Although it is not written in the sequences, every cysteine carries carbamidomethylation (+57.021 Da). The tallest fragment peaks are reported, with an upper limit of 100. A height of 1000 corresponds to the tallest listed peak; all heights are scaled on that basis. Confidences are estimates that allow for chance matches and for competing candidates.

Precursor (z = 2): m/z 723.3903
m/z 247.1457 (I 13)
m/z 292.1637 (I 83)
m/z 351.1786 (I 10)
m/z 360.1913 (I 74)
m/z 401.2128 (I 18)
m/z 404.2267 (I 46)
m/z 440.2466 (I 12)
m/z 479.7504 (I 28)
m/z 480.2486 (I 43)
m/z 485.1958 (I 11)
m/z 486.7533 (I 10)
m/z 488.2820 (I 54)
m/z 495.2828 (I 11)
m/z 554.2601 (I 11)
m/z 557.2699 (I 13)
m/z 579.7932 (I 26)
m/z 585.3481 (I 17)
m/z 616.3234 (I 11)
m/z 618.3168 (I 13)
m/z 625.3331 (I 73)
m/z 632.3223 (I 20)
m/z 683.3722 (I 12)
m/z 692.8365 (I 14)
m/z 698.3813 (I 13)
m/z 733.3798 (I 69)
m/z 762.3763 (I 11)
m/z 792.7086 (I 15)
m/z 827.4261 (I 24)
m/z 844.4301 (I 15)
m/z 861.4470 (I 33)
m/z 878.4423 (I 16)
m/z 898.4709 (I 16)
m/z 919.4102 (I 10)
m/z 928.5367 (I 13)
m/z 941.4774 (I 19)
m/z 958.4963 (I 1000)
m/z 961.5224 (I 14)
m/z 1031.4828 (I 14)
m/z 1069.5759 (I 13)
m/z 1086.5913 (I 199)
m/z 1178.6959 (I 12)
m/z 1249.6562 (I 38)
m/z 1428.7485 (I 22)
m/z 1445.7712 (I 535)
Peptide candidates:
1) PVYKPQTLDTQR (prob. 99%)
Modifications: none | Elemental formula: C64H104N18O20 | Theoretical neutral mass: 1444.7674 Da | Matched intensity: 85% | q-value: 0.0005 | Organism: Mus musculus | Neutral mass: 1444.766 Da | Peptide ends: one end was not made by the enzyme | Order taken from the database: P1-V2, T7-D9, T10-R12
Assignments: 404.2267 y(3), 733.3798 y(6), 861.4470 y(7), 958.4963 y(8), 479.7504 y(8)(2+), 1086.5913 y(9), 1249.6562 y(10), 625.3331 y(10)(2+), 360.1913 b(3), 488.2820 b(4), 585.3481 b(5), 844.4301 y(7)-NH3, 941.4774 y(8)-NH3, 1069.5759 y(9)-NH3, 616.3234 y(10)-H2O(2+), 1445.7712 prec, 292.1637 YK internal

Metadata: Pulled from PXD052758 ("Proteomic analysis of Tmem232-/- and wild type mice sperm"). In terms of species, the sample is from Mus musculus. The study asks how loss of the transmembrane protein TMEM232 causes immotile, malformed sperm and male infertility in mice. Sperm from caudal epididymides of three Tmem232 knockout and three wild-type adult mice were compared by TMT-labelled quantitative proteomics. The sample: material: sperm from caudal epididymis; time: 8 weeks old; multiplexed genotypes: Tmem232 knockout and wild type. The sample was digested using trypsin. MS/MS acquired on timsTOF Pro. These are deconvoluted peaks, so an ion of higher charge, the precursor included, can appear at its 1+ m/z.